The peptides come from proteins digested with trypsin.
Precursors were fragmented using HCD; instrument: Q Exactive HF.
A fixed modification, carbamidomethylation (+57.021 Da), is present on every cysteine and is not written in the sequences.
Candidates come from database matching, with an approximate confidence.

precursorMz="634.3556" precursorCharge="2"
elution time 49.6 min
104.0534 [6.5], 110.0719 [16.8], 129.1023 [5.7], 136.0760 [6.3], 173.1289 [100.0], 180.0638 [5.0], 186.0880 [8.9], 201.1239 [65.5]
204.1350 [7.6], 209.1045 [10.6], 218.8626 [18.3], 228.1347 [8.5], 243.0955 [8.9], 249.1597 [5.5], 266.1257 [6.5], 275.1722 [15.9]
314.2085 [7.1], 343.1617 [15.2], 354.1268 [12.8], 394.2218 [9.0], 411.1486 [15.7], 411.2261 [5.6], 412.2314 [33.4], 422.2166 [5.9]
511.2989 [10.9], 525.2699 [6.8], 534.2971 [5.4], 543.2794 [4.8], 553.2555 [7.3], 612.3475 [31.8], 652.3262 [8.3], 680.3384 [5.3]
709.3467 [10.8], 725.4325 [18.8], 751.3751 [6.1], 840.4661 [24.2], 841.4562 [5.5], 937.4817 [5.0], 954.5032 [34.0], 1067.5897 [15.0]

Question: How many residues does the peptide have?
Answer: Residues: 12.

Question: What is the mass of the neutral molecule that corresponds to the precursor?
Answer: Mass (neutral) 1266.697 Da, computed as (m/z − 1.00728) × 2.

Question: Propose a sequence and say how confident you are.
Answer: SLLNDITVHAGK [99%]

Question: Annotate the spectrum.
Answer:
- immonium H, 110.07
- y1-18, 129.10
- a2, 173.13
- b2, 201.12
- y2, 204.14
- internal HA, 209.10
- internal LN, 228.13
- internal HAG, 266.13
- y3, 275.17
- b3, 314.21
- internal LND, 343.16
- y4-18, 394.22
- b4-17, 411.23
- y4, 412.23
- y5, 511.30
- b5-18, 525.27
- y10^2, 534.30
- b5, 543.28
- y6, 612.35
- y7, 725.43
- y8, 840.47
- y9-17, 937.48
- y9, 954.50
- y10, 1067.59

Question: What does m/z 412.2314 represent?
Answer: The identity of the m/z 412.2314 peak is y4: the last 4 residues (HAGK), charge 1+.